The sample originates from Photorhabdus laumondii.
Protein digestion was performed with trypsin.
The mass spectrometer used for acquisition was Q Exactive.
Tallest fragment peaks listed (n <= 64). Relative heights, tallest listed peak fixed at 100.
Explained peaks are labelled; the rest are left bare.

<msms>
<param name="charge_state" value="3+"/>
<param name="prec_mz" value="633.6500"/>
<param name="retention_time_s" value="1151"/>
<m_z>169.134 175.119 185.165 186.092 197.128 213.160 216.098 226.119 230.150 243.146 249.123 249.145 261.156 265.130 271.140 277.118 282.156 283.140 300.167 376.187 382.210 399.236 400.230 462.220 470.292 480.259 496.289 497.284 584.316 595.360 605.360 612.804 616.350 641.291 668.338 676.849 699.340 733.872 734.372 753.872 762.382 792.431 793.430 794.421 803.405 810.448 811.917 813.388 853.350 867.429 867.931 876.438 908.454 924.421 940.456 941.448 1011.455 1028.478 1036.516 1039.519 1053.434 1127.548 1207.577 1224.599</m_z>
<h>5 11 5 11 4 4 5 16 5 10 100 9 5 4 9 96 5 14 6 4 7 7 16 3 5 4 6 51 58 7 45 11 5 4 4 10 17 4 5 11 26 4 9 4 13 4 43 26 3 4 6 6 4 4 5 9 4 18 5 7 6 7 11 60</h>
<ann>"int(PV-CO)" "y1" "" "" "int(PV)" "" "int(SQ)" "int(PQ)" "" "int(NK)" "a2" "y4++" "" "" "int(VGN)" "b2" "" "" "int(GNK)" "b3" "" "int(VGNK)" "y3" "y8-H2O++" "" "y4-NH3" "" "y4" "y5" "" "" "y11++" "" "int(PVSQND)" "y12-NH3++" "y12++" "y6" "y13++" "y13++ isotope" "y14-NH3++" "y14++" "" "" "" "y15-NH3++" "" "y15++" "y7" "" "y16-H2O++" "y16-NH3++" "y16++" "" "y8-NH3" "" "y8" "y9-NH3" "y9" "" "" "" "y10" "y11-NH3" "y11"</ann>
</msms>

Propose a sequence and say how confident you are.
FEVGNKPVSQNDSPPQR
Match confidence: 0.99
Competing matches: n/a

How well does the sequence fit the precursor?
The theoretical m/z is 633.6500, which gives an error of 0.0 ppm.

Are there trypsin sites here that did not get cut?
No.